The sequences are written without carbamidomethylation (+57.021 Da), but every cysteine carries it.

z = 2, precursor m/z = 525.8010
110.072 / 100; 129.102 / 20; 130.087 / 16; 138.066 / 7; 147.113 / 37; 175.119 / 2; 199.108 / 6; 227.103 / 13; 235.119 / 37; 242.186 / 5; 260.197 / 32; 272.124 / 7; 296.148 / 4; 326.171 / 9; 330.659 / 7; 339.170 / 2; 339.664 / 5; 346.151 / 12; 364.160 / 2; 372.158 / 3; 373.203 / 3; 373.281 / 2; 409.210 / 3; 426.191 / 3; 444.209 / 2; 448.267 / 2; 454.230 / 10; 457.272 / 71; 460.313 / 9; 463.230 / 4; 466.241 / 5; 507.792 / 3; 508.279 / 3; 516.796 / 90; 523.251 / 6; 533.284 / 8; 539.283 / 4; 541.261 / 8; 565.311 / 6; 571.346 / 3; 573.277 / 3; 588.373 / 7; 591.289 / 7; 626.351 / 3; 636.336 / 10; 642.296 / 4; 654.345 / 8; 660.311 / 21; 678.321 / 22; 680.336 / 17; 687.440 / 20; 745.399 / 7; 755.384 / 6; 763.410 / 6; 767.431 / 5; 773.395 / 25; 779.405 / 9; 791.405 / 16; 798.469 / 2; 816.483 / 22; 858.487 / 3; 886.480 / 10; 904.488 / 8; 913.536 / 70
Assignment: HPEVQSILK, probability 99%
Mods: none | Molecular formula: C47H79N13O14 | Calculated mass: 1049.5869 Da | Cleavages seen: 8 of 8 | Precursor neutral mass: 1049.587 Da | Order not fixed by the main ion series: none
Interpreted peaks:
- H immonium, 110.072
- y1-H2O, 129.102
- y1-NH3, 130.087
- y1, 147.113
- internal-PE-CO, 199.108
- internal-PE, 227.103
- b2, 235.119
- y2-H2O, 242.186
- y2, 260.197
- b5 2+, 296.148
- internal-PEV, 326.171
- b6-H2O 2+, 330.659
- b6 2+, 339.664
- b3-H2O, 346.151
- b3, 364.160
- y3, 373.281
- internal-EVQS, 444.209
- y8-H2O 2+, 448.267
- internal-PEVQ, 454.230
- y8 2+, 457.272
- y4, 460.313
- b4, 463.230
- precursor-H2O 2+, 516.796
- internal-PEVQS, 541.261
- y5-NH3, 571.346
- b5-H2O, 573.277
- y5, 588.373
- b5, 591.289
- internal-PEVQSI, 654.345
- b6-H2O, 660.311
- b6, 678.321
- y6, 687.440
- a7, 763.410
- b7-H2O, 773.395
- b7, 791.405
- y7-H2O, 798.469
- y7, 816.483
- b8-H2O, 886.480
- b8, 904.488
- y8, 913.536
Probable co-eluting peptide: GDVVDVYQR (2+), giving y1 175.119, b3 272.124, y3 466.241, y4 565.311, y5 680.336, y6 779.405

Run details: Recorded for this sample: run type: standard. Fragmentation | HCD. Sample: chemically synthesised peptides.